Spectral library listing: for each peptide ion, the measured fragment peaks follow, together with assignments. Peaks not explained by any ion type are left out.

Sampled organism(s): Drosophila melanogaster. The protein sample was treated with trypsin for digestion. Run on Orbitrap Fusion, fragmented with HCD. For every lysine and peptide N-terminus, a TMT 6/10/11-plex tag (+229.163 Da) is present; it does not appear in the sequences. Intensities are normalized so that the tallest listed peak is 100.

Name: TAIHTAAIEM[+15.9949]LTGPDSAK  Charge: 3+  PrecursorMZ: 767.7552
213.086	4	int. PD
230.170	30	cleaved tag
233.131	3	int. M[+15.9949]L-CO
243.133	2	int. IE
244.129	3	int. TAA
259.074	4	int. EM[+15.9949]-H2O
261.126	4	int. M[+15.9949]L
270.108	3	int. GPD
277.085	6	int. EM[+15.9949]
326.702	19	b(4)++
331.217	3	b(1)
368.220	25	b(5)-H2O++
372.158	3	int. IEM[+15.9949]-H2O
373.715	6	y(5)++
376.275	36	y(1)
377.225	29	b(5)++
390.168	4	int. IEM[+15.9949]
402.254	11	b(2)
403.739	35	b(6)-H2O++
412.744	44	b(6)++
439.257	11	b(7)-H2O++
447.312	18	y(2)
448.262	100	b(7)++
487.343	5	a(3)
495.799	3	b(8)-H2O++
504.804	15	b(8)++
515.338	31	b(3)
534.344	47	y(3)
560.320	5	b(9)-H2O++
569.325	39	b(9)++
624.401	4	a(4)
633.838	2	b(10)-H2O++
642.843	18	b(10)++
649.370	14	y(4)
652.396	18	b(4)
725.449	2	a(5)
735.433	2	b(5)-H2O
746.423	38	y(5)
753.444	11	b(5)
785.433	2	y(6)-H2O
796.487	2	a(6)
803.444	58	y(6)
806.470	4	b(6)-H2O
824.482	16	b(6)
867.525	2	a(7)
886.482	4	y(7)-H2O
895.518	24	b(7)
904.492	37	y(7)
980.607	2	a(8)
1008.601	9	b(8)
1017.575	9	y(8)
1100.612	6	y(9)-CH4SO
1137.643	7	b(9)
1220.681	2	b(10)-CH4SO
1229.655	5	y(10)-CH4SO
Assignment confidence: confident, 99%

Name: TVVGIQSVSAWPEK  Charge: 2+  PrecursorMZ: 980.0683
159.091	5	W immonium
198.087	1	int. QS-H2O
216.097	1	int. QS
230.170	37	cleaved tag
299.170	1	int. GIQ
303.222	7	a(1)
331.217	28	b(1)
358.264	1	y(1)-H2O
376.275	31	y(1)
402.290	11	a(2)
412.275	4	b(2)-H2O
430.285	37	b(2)
487.306	1	y(2)-H2O
501.359	7	a(3)
505.317	4	y(2)
529.353	29	b(3)
584.360	2	y(3)-H2O
586.375	39	b(4)
602.370	100	y(3)
671.464	10	a(5)
699.458	23	b(5)
771.421	2	y(4)-NH3
788.449	25	y(4)
799.522	3	a(6)
827.517	19	b(6)
859.486	8	y(5)
886.555	2	a(7)
896.538	6	b(7)-H2O
914.549	16	b(7)
946.517	16	y(6)
971.061	2	parent-H2O++
971.560	2	parent-NH3++
985.622	3	a(8)
995.606	7	b(8)-H2O
1013.617	9	b(8)
1045.585	4	y(7)
1072.655	1	a(9)
1082.638	5	b(9)-H2O
1100.648	15	b(9)
1132.617	6	y(8)
1143.691	2	a(10)
1153.675	11	b(10)-H2O
1171.685	10	b(10)
1243.650	2	y(9)-NH3
1260.676	5	y(9)
1329.769	4	a(11)
1357.765	5	b(11)
1373.758	1	y(10)
1430.780	4	y(11)
1529.847	2	y(12)
Assignment confidence: confident, 99%

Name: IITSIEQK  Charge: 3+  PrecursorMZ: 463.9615
173.128	6	int. SI-CO
201.123	1	int. SI
215.139	3	int. IT
230.170	46	cleaved tag
243.133	2	int. IE
244.157	9	y(2)-NH3++
252.670	1	y(2)++
315.258	19	a(1)
343.253	57	b(1)
359.248	2	y(1)-NH3
376.275	88	y(1)
428.342	5	a(2)
456.337	42	b(2)
486.323	7	y(2)-H2O
487.307	46	y(2)-NH3
504.333	67	y(2)
529.390	3	a(3)
539.374	30	b(3)-H2O
557.385	54	b(3)
615.365	26	y(3)-H2O
616.348	3	y(3)-NH3
616.422	20	a(4)
626.406	75	b(4)-H2O
633.375	51	y(3)
644.417	100	b(4)
729.506	8	a(5)
739.490	11	b(5)-H2O
746.459	2	y(4)
757.500	11	b(5)
886.543	4	b(6)
Assignment confidence: confident, 99%

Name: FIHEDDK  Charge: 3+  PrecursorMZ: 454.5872
120.081	1	F immonium
223.157	1	int. IH-CO
230.171	74	cleaved tag
239.115	3	int. HE-CO
249.100	3	int. HE-H2O
251.151	2	int. IH
267.110	4	int. HE
314.196	16	b(3)++
349.246	17	a(1)
364.128	1	int. HED-H2O
376.278	44	y(1)
377.241	100	b(1)
378.717	5	b(4)++
382.137	2	int. HED
436.232	5	b(5)++
436.721	5	y(5)++
448.586	2	parent-H2O+++
462.331	21	a(2)
490.326	91	b(2)
491.308	19	y(2)
493.745	2	b(6)++
497.166	1	int. HEDD
588.324	1	y(3)-H2O
599.392	4	a(3)
606.334	23	y(3)
627.387	7	b(3)
717.368	4	y(4)-H2O
735.379	13	y(4)
872.438	1	y(5)
Assignment confidence: confident, 99%